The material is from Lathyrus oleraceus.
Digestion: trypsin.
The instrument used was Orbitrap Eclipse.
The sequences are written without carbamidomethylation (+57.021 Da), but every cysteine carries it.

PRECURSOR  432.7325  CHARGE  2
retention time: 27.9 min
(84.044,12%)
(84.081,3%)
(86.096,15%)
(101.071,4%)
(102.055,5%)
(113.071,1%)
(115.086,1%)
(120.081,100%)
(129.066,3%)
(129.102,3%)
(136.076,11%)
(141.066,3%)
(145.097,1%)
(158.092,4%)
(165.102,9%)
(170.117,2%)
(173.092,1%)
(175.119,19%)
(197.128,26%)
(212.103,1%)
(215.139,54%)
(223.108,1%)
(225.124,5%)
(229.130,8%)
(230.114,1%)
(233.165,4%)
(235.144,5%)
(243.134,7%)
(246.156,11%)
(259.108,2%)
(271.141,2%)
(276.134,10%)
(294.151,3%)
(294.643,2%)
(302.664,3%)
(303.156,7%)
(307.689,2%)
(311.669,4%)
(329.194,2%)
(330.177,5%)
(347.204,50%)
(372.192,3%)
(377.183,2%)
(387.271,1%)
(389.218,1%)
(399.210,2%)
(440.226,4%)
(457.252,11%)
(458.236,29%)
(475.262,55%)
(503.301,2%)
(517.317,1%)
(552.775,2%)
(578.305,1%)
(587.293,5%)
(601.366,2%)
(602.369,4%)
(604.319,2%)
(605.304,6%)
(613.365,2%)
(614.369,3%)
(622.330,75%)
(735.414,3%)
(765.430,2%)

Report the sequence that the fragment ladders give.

The neutral mass is 863.450 Da for the 2+ precursor at m/z 432.7325.

Series: y; read from: C-terminus; start: water plus a proton (19.018):
y1 175.119: +156.101 = R
y2 246.156: +71.037 = A
y3 347.204: +101.048 = T
y4 475.262: +128.058 = Q
y5 622.330: +147.068 = F
y6 735.414: +113.084 = L/I
From the last y ion to the intact peptide (MH+): 129.04 = E

Peptide match ELFQTAR; calc. mass 863.450 Da. The ladders do not distinguish L from I.

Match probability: 99%
Identified fragments: 120.081 [Imm-F], 622.330 [y5], 475.262 [y4], 215.139 [a2], 347.204 [y3], 458.236 [y4-NH3], 175.119 [y1], 86.096 [Imm-L/I], 84.044 [Imm-E-H2O], 246.156 [y2], 457.252 [y4-H2O], 276.134 [internal-FQ], 229.130 [y2-NH3], 303.156 [y5-NH3²⁺], 243.134 [b2], 605.304 [y5-NH3], 225.124 [b2-H2O], 102.055 [a1], 330.177 [y3-NH3], 158.092 [y1-NH3], 101.071 [Imm-Q], 311.669 [y5²⁺], 735.414 [y6], 372.192 [b3-H2O], 302.664 [y5-H2O²⁺], 604.319 [y5-H2O], 329.194 [y3-H2O], 377.183 [internal-FQT], 173.092 [internal-TA], 212.103 [internal-QT-H2O], 145.097 [internal-TA-CO], 389.218 [internal-LFQ], 230.114 [internal-QT]